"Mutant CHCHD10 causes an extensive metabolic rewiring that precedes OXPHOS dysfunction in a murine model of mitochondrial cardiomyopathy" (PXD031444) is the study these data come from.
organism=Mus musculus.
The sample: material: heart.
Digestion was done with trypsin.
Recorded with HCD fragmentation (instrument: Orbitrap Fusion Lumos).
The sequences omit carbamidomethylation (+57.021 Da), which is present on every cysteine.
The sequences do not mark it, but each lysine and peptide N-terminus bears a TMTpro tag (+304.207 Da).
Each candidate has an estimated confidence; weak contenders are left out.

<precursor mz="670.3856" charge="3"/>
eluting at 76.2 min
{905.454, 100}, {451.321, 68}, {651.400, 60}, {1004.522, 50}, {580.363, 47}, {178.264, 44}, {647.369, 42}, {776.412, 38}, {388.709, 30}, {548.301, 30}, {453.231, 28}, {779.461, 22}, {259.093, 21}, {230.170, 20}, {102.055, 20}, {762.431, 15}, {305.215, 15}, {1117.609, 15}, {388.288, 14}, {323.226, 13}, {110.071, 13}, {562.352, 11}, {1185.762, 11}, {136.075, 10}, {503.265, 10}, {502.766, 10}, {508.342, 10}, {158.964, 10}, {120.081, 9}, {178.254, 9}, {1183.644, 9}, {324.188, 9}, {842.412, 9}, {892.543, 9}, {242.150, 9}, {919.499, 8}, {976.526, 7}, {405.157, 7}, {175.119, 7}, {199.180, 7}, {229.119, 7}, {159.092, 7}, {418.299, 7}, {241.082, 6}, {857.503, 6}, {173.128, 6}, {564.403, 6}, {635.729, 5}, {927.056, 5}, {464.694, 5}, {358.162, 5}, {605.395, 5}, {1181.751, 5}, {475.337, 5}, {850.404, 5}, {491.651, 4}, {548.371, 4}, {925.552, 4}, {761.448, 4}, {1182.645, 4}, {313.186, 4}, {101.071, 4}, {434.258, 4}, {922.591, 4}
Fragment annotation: y1 +K at 451.321, y2 +E at 580.363, y3 +A at 651.400, y4 +Q at 779.461, y5 +L at 892.543, b3 +GGE at 548.301, b4 +V at 647.369, b5 +E at 776.412, b6 +E at 905.454, b7 +V at 1004.522, b8 +I at 1117.609, y2-H2O at 562.352, y4-H2O at 761.448, y4-NH3 at 762.431, a7 at 976.526, int. EV at 229.119, int. EE-H2O at 241.082, int. LQ at 242.150, int. EE at 259.093, int. LQA at 313.186, int. EVE at 358.162, Imm-Q at 101.071, Imm-E at 102.055, whole tag at 305.215
Leading candidate: GGEVEEVILQAEK - 0.99
Theoretical neutral mass: 2008.1338 Da
Source protein: NADH dehydrogenase [ubiquinone] 1 alpha subcomplex subunit 5 (Ndufa5, Q9CPP6)
Taxon: Mus musculus
Observed mass: 2008.135 Da
Specificity: one end was not made by the enzyme
Order taken from the database: G1-E3